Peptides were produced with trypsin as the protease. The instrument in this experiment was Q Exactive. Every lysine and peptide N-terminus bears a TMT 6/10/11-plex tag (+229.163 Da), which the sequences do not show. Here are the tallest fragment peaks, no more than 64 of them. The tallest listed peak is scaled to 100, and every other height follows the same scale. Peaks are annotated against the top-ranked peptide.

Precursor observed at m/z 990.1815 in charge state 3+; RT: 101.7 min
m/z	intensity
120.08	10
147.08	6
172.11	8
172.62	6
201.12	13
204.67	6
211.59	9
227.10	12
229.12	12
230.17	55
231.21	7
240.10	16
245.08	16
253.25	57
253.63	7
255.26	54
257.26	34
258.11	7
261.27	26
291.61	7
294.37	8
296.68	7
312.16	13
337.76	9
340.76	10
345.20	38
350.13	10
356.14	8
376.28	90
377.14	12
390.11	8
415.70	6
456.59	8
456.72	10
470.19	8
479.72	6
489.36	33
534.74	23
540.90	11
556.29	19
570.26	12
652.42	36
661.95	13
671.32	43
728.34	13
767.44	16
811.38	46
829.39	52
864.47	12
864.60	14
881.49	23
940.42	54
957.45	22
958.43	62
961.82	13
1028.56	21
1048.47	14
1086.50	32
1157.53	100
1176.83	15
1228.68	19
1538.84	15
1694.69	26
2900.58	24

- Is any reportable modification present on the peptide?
  Nope.

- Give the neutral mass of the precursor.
  Computed: 2967.523 Da. Method: (m/z − 1.00728) × 3.

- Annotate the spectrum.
  376.28 [y1 +K] | 489.36 [y2 +L] | 652.42 [y3 +Y] | 767.44 [y4 +D] | 881.49 [y5 +N] | 1028.56 [y6 +F] | 1228.68 [y8 +SI] | 345.20 [b1 +D] | 556.29 [b3 +PN] | 671.32 [b4 +D] | 728.34 [b5 +G] | 829.39 [b6 +T] | 958.43 [b7 +E] | 1086.50 [b8 +Q] | 1157.53 [b9 +A] | 864.47 [y5-NH3] | 811.38 [b6-H2O] | 940.42 [b7-H2O] | 201.12 [internal-LS] | 229.12 [internal-LD] | 240.10 [internal-EQ-H2O] | 245.08 [internal-DE] | 258.11 [internal-EQ] | 377.14 [internal-FND] | 120.08 [immonium F] | 230.17 [cleaved tag]

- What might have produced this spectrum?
  1) DPNDGTEQALLDELSIFNDYLK: 0.99

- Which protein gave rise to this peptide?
  Glutathione S-transferase dhar3 (KIW84_053562, A0A9D4WTA4, Pisum sativum), residues 166 to 187.

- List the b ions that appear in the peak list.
  b1, b3, b4, b5, b6, b7, b8 and b9.